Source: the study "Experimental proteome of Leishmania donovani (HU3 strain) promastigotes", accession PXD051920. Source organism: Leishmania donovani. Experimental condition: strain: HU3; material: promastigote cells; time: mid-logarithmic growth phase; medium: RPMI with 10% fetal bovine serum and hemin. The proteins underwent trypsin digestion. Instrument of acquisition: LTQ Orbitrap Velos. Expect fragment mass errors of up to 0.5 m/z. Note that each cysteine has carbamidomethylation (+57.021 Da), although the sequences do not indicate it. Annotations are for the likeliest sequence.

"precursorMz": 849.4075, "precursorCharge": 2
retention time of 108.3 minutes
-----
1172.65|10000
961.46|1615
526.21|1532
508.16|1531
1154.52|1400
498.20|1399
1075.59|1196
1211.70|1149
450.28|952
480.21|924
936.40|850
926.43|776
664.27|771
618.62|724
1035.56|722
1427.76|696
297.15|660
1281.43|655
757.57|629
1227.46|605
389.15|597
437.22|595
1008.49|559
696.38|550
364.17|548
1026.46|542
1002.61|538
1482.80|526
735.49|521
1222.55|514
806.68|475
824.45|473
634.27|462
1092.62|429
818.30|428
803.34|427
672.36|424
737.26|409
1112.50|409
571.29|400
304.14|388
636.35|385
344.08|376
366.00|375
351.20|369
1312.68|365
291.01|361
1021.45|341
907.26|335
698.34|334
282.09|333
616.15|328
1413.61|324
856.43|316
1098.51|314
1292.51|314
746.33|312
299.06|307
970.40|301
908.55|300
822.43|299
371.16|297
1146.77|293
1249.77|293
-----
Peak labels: 737.26: y7+; 1075.59: y10+; 1172.65: y11+; 389.15: b3+; 526.21: b4+; 961.46: b8+; 1092.62: b9+; 1292.51: b11+; 1154.52: y11-H2O+; 371.16: b3-H2O+; 508.16: b4-H2O+; 498.20: a4+
Match: [+42.0106]-MNTHPPQLMEATSAK - 90%
PTMs: acetylation on the N-terminus | Formula: C71H116N20O24S2 | Theoretical neutral mass: 1696.7913 Da | Error: +5.4 ppm | Share of listed intensity explained: 44% | Backbone bonds with an ion: 6 of 14